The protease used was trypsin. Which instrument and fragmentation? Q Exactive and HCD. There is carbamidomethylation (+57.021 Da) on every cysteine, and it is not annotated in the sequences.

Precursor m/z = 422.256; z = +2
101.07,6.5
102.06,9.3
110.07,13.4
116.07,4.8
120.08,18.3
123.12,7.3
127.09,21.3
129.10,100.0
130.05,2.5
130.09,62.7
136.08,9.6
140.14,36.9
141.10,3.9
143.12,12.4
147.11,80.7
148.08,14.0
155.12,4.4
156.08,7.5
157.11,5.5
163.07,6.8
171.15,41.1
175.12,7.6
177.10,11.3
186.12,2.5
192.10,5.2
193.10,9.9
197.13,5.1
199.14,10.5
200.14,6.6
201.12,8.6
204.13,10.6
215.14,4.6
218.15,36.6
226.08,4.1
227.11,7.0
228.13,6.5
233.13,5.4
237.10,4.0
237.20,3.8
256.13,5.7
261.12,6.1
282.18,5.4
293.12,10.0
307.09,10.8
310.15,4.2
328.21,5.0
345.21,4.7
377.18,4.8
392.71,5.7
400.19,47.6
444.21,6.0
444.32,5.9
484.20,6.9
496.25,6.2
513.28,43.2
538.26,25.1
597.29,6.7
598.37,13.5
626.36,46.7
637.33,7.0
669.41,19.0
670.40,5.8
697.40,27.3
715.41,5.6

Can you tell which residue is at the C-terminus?
K, lysine.

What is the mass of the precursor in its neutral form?
842.497 Da, calculated as (m/z − 1.00728) × 2.

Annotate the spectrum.
147.11 y(1) +K; 218.15 y(2) +A; 444.32 y(4) +LL; 400.19 b(3) +RQD; 513.28 b(4) +L; 626.36 b(5) +L; 697.40 b(6) +A; 129.10 y(1)-H2O; 130.09 y(1)-NH3; 200.14 y(2)-H2O; 201.12 y(2)-NH3; 496.25 b(4)-NH3; 598.37 a(5); 669.41 a(6); 101.07 imm. Q

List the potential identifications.
RQDLLAK
Est. probability: 90%